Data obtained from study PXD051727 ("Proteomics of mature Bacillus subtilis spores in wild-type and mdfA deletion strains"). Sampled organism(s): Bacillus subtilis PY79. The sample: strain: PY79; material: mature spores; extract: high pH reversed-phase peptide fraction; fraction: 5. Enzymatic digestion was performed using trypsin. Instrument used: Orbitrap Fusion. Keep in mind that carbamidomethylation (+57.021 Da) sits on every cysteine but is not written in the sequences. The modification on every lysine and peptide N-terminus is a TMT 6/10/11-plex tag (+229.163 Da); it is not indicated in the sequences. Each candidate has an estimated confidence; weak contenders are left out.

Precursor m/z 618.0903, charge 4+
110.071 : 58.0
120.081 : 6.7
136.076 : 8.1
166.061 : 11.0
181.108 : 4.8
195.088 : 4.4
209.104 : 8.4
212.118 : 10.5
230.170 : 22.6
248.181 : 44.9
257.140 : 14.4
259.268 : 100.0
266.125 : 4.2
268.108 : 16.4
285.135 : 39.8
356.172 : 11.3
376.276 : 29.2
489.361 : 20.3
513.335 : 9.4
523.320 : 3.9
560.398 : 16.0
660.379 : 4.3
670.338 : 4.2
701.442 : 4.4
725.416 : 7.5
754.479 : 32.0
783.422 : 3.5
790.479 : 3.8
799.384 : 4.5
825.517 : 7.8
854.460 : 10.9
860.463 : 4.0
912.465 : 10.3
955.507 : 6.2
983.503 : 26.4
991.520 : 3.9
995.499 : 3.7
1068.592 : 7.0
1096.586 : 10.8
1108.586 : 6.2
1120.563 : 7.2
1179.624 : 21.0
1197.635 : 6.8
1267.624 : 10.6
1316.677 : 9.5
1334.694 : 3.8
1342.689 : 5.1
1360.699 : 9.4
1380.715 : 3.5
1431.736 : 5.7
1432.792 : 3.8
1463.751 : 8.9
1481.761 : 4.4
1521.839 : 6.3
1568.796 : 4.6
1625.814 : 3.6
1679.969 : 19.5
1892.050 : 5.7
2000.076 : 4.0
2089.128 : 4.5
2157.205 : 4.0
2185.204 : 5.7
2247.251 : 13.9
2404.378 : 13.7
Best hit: FHALTSHDEITYAHGALK (0.90)
Modified residues: only the fixed ones
Formula: C107[13C]8H175N27[15N]2O31
Theoretical neutral mass: 2468.3218 Da
Backbone bonds with an ion: 8 of 17
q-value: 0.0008
From protein: Fumarate hydratase class II (fumC, P07343)
Location: 263-280
Taxon: Bacillus subtilis
Precursor neutral mass: 2468.332 Da
Order not fixed by the main ion series: F1-E9, H14-G15
Identified fragments: y1 at 376.276, y2 at 489.361, y3 at 560.398, y5 at 754.479, y6 at 825.517, b9 at 1267.624, b10 at 1380.715, b11 at 1481.761, y12-H2O^2 at 783.422, b11-H2O at 1463.751, int(AHG) at 266.125, H immonium at 110.071, F immonium at 120.081, Y immonium at 136.076, intact tag at 230.170